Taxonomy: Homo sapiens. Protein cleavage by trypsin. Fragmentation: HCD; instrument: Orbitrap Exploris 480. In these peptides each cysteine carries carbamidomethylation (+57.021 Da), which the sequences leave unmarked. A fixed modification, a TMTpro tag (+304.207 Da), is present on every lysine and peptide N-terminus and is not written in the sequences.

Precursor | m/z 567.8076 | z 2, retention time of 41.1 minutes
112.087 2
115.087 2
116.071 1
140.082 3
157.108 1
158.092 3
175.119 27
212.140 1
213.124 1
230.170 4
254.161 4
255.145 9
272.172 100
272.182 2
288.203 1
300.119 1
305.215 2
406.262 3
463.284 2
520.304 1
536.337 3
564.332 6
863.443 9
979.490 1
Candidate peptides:
#1 TGTPSDPR [98%]
Chemical formula: C41[13C]7H80N12[15N]2O17 | Share of listed intensity explained: 91% | Bonds covered: 5 of 7 | Protein's organism: Homo sapiens | Measured neutral mass: 1133.601 Da
Explained peaks:
112.087  imm(R-NH3)
157.108  y1-H2O
158.092  y1-NH3
175.119  y1
254.161  y2-H2O
255.145  y2-NH3
272.172  y2
300.119  internal PSD
305.215  whole tag
406.262  b1
463.284  b2
536.337  a3
564.332  b3
863.443  b6